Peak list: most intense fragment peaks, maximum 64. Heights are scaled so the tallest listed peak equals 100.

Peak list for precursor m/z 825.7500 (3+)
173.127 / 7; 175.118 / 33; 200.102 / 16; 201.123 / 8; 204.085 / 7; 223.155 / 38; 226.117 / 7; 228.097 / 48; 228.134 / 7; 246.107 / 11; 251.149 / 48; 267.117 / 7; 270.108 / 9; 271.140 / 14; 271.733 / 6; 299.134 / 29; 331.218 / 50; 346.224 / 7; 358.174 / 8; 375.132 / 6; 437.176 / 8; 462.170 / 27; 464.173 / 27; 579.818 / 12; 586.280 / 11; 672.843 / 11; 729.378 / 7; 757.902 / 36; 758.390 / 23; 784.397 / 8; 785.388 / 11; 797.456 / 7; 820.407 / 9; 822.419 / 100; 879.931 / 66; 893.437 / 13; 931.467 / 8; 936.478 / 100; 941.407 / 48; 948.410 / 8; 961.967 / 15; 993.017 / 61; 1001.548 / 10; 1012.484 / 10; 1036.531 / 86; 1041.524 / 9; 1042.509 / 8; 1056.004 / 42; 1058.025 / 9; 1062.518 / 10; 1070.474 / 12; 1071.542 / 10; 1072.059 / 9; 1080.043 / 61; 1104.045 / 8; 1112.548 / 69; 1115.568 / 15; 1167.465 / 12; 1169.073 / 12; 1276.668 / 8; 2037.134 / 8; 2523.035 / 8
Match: SGTASSIIDEGLGEVGTVNEIDRR
Probability: 0.99
Mods: none
Calculated mass: 2474.2249 Da
Error: +1.3 ppm
Explained intensity: 58%
Protein's organism: Homo sapiens
Observed mass: 2474.228 Da
Residues whose order the peaks leave open: S1-T3, G13-E14, V15-D22
Annotation: 173.13: int SI-CO, 175.12: y1, 201.12: int SI, 228.10: b3-H2O, 228.13: int GLG, 246.11: b3, 299.13: b4-H2O, 331.22: y2, 579.82: y10++, 586.28: b7-H2O, 672.84: y12++, 729.38: y13++, 757.90: y14++, 784.40: y6-H2O, 785.39: y6-NH3, 822.42: y15++, 879.93: y16++, 936.48: y17++, 993.02: y18++, 1036.53: y19++, 1041.52: y9-H2O, 1042.51: y9-NH3, 1071.54: y20-NH3++, 1080.04: y20++, 1115.57: y21++

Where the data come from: organism=Homo sapiens. Recorded for this sample: material: saphenous vein tissue; clinical group: varicose vein; extract: 4 M guanidine hydrochloride extract. Note that fragmentation was by HCD.